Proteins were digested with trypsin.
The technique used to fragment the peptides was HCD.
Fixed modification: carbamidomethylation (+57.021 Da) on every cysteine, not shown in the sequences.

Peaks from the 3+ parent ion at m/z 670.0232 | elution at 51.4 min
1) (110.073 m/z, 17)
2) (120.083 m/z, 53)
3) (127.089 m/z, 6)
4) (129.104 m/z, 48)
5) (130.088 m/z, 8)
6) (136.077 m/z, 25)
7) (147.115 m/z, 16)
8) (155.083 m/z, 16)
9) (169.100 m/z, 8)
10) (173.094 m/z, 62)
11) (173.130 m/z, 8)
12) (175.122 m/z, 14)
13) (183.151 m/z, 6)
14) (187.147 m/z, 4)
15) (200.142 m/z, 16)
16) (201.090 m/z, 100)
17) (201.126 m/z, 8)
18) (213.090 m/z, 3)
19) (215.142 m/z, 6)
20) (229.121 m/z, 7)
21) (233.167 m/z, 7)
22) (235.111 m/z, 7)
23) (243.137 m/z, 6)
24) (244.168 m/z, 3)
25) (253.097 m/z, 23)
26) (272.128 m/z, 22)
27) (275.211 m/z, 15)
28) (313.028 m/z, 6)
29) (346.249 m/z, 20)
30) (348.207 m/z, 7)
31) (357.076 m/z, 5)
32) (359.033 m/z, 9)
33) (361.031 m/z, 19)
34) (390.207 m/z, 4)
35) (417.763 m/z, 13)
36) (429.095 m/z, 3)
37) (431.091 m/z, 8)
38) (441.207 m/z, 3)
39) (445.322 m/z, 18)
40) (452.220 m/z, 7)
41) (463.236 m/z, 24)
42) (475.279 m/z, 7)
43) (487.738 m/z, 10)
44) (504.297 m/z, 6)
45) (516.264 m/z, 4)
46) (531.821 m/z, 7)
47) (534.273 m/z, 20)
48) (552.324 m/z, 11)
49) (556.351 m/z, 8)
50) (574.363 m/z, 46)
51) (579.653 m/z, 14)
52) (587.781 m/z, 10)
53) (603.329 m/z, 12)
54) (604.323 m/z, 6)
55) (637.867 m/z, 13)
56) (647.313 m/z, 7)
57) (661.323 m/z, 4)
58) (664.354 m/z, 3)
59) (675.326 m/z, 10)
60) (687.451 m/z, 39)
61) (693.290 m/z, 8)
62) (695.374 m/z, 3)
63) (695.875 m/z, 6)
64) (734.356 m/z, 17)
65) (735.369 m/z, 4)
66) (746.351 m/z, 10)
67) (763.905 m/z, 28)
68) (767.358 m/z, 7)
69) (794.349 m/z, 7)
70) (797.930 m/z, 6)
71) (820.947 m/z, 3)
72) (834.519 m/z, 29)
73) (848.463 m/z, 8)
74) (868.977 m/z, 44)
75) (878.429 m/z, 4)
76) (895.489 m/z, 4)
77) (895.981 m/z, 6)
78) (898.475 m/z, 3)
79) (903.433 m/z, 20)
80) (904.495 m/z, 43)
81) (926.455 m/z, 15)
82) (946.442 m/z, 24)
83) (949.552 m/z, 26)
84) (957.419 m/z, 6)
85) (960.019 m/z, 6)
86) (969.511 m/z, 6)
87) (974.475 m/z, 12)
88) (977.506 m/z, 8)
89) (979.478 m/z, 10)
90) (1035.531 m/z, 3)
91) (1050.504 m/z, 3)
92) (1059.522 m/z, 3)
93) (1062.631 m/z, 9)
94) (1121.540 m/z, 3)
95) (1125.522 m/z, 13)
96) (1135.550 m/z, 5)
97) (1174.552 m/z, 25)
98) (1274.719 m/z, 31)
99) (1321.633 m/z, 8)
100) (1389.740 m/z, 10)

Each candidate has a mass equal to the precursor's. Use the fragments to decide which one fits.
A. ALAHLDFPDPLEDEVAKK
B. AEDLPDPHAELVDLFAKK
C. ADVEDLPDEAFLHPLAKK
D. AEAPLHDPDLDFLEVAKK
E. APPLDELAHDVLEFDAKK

Candidate D, AEAPLHDPDLDFLEVAKK.

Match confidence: almost certain
Explained peaks: 201.090 b(2), 173.094 a(2), 120.083 Imm-F, 129.104 y(1)-H2O, 574.363 y(5), 868.977 y(15)++, 904.495 y(16)++, 687.451 y(6), 1274.719 y(11), 834.519 y(7), 763.905 y(13)++, 949.552 y(8), 1174.552 b(11), 946.442 b(9), 463.236 internal-PLHD, 253.097 internal-HD, 272.128 b(3), 346.249 y(3), 445.322 y(4), 110.073 Imm-H, 734.356 b(7), 147.115 y(1), 200.142 internal-AK, 275.211 y(2), 579.653 y(15)+++, 637.867 y(11)++, 417.763 y(7)++, 603.329 y(16)+++, 1389.740 y(12), 587.781 b(11)++, 1062.631 y(9), 201.126 internal-DL-CO, 1321.633 b(12), 556.351 y(5)-H2O, 130.088 y(1)-NH3, 169.100 internal-AP, 348.207 internal-PLH, 475.279 y(8)++, 531.821 y(9)++, 229.121 internal-DL, 215.142 internal-LE-CO, 895.981 y(16)-NH3++, 960.019 y(17)-H2O++, 243.137 internal-LE, 390.207 internal-FLE, 895.489 y(16)-H2O++, 213.090 internal-DP, 1059.522 b(10), 695.374 y(12)++, 664.354 p-NH3+++, 441.207 internal-DPDL